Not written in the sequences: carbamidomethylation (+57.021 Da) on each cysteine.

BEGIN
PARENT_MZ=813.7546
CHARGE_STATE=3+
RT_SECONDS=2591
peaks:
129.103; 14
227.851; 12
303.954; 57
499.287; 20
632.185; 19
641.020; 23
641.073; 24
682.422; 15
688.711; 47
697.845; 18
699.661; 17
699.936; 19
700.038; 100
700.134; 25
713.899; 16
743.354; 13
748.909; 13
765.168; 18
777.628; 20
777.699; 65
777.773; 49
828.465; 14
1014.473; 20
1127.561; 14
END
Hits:
  KRSLQSQPGTQTLAEAEDGPPTK, probability 0.90
Chemical formula: C102H171N31O38; Precursor mass error: +0.8 ppm; Intensity explained: 17%; Backbone bonds with an ion: 6 of 22; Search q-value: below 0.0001; Protein match: Target of EGR1 protein 1 (Toe1, Q9D2E2); Protein positions: 347-369; Observed mass: 2438.242 Da
Peak labels: [(499.287, "y_5"), (743.354, "y_7 +ED"), (1014.473, "y_10 +AEA"), (1127.561, "y_11 +L"), (828.465, "b_7"), (748.909, "b_14(2+)"), (129.103, "y_1-18")]

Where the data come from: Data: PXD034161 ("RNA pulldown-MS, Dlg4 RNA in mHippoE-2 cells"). Organism: Mus musculus. The study seeks RNA-binding proteins that prefer m6A-modified RNA, using a biotinylated RNA bait from a known m6A site in the Dlg4 (PSD-95) mRNA 3'-UTR. Lysates of a mouse hippocampal cell line were pulled down with m6A-RNA, unmodified A-RNA or no RNA, and the eluates were compared by proteomics. Sample conditions: strain: mHippoE-2; material: hippocampal cell line lysate; extract: RNA pulldown, streptavidin-agarose, biotin elution. Proteolysis was carried out with trypsin. Analysis was carried out on Q Exactive HF.